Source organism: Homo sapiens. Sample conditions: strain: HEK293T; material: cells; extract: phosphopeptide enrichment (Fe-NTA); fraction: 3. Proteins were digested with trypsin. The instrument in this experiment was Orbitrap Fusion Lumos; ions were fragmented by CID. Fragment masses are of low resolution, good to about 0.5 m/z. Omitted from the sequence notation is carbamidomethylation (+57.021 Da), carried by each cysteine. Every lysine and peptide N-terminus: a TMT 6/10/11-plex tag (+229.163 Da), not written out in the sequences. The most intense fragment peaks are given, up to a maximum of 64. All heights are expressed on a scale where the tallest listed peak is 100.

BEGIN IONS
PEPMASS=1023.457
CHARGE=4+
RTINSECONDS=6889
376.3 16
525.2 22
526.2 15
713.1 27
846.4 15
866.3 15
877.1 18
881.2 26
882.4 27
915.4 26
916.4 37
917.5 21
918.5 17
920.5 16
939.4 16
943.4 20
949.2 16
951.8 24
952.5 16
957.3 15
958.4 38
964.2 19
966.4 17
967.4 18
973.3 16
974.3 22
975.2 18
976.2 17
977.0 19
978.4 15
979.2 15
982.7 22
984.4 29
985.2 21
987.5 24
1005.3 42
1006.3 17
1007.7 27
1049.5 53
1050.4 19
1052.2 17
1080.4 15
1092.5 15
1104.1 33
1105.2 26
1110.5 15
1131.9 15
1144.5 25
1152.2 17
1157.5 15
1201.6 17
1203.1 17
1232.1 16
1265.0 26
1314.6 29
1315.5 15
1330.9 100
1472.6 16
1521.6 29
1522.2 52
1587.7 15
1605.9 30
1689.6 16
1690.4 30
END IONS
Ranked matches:
#1 APEGDDFLS[Phospho]LHAES[Phospho]DGEGALQVDLGEPAPAPPAADSR | 90%
Modifications: phosphorylation on S9 and phosphorylation on S14
Calculated monoisotopic mass: 4089.8085 Da
Matched intensity: 29%
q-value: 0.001
Protein match: Splicing factor, arginine/serine-rich 19 (SCAF1, Q9H7N4)
Residues: 440-476
Taxon: Homo sapiens
Residues whose order the peaks leave open: A1-E13, S14-D15, G16-E17, G18-A19, L20-V22, D23-E26, P29-A30, P31-R37
Explained peaks: 525.2: y11^2+; 713.1: y7; 846.4: b13^2+; 881.2: y9; 952.5: y10; 966.4: y20^2+; 987.5: b15^2+; 1049.5: y11; 1050.4: y11 13C; 1080.4: b17^2+; 1144.5: b19^2+; 1152.2: b20-98^2+; 1265.0: y25^2+ or b21^2+; 1314.6: b22^2+; 1472.6: b26-98^2+; 1521.6: b26^2+; 1605.9: b28^2+; 1689.6: b30^2+ or b31-98^2+